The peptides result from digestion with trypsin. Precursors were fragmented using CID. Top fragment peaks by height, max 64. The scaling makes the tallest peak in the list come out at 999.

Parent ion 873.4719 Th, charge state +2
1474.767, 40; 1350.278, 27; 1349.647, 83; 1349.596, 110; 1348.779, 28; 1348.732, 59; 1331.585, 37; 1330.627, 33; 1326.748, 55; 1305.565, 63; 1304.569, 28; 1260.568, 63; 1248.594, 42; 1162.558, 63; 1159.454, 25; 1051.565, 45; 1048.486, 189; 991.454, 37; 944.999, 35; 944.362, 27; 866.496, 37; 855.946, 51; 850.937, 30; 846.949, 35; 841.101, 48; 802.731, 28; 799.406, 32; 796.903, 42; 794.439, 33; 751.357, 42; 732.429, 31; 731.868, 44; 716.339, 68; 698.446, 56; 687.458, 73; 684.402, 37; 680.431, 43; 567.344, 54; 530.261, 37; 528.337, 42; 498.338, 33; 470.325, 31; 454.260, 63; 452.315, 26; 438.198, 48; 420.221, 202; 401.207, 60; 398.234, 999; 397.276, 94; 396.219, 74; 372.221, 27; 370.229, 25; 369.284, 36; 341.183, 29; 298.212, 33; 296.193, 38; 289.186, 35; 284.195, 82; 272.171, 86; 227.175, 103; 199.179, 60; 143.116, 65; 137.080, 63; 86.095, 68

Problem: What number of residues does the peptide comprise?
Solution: A total of 15 residues.

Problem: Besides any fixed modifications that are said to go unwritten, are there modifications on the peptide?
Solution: None.

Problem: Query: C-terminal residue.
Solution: R, arginine.

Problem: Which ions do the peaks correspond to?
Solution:
| m/z | ion |
|---|---|
| 1048.486 | y8 |
| 227.175 | b2 |
| 397.276 | b4 |
| 272.171 | y2 |
| 1349.647 | y11 |
| 284.195 | b3 |
| 716.339 | y5 |
| 86.095 | imm. L/I |
| 401.207 | y3 |
| 199.179 | a2 |
| 698.446 | b7 |
| 567.344 | b6-H2O |
| 731.868 | y12++ |
| 680.431 | b7-H2O |
| 1248.594 | y10 |
| 1474.767 | b13 |
| 991.454 | y7 |
| 530.261 | y4 |
| 369.284 | a4 |
| 498.338 | b5 |

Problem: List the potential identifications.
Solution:
  LLGLTSIGFQWEEPR (fairly high, 90%)